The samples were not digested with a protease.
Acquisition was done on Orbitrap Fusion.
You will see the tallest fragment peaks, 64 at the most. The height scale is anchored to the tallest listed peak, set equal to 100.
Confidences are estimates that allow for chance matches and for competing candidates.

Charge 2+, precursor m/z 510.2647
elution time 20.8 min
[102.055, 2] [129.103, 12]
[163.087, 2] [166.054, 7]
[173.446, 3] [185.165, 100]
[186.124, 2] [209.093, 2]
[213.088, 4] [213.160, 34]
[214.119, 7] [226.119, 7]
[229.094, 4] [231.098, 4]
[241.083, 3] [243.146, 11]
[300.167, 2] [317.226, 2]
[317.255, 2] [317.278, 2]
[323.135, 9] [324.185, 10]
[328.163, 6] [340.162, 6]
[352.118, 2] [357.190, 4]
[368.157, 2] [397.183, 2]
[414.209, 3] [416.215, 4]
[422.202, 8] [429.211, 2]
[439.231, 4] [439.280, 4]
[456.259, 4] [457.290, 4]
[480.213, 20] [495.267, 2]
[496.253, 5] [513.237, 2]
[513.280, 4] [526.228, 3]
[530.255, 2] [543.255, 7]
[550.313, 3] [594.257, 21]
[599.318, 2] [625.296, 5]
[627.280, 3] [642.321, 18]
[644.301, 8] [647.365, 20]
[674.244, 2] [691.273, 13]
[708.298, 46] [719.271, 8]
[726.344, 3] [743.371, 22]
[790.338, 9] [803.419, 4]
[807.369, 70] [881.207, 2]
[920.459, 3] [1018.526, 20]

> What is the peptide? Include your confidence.
VIVNNKGEM(+15.99) [near certain]

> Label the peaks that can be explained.
y1 166.054, y3 352.118, y4 480.213, y5 594.257, y6 708.298, y7 807.369, y8 920.459, b2 213.160, y2-CH4SO 231.098, y4-CH4SO 416.215, y5-CH4SO 530.255, y6-CH4SO 644.301, y6-NH3 691.273, y7-CH4SO 743.371, y7-NH3 790.338, a2 185.165, int(KG) 186.124, int(VN) 214.119, int(NN) 229.094, int(NK) 243.146, int(NKG) 300.167, int(VNN) 328.163, int(NNK) 357.190, int(NNKG) 414.209, int(NKGE) 429.211, int(VNNK) 456.259, immonium E 102.055

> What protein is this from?
Large ribosomal subunit protein uL14 (RPL23, P62829), residues 104 to 112.